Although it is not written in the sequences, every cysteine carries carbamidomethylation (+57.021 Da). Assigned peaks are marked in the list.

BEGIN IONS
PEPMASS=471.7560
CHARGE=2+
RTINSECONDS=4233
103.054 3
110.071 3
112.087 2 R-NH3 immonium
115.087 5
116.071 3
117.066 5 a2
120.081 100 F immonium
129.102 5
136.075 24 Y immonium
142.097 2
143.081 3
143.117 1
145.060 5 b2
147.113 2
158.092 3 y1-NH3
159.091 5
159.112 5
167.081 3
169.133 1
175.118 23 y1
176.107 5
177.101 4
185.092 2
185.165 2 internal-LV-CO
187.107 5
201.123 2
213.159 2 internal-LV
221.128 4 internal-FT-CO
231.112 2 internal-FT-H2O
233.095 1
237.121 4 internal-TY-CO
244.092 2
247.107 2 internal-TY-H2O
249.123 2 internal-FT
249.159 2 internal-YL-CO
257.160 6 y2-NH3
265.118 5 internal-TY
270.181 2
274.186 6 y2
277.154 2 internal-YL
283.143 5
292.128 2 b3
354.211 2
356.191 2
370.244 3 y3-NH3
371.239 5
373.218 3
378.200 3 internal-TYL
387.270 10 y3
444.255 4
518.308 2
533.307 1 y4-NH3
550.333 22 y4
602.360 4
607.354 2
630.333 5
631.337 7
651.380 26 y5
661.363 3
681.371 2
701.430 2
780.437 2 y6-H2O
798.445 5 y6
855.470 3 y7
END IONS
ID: SGFTYLVR
Match confidence: 0.99
Lower-ranked matches: none in contention
Modifications: none
Elemental formula: C44H67N11O12
Precursor mass error: +0.4 ppm
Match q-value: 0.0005
Stretches of unproven order: none

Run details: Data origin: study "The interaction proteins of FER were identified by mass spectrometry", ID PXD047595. Species: Arabidopsis thaliana. Enzyme: trypsin. Instrument: Q Exactive Plus; fragmentation: HCD.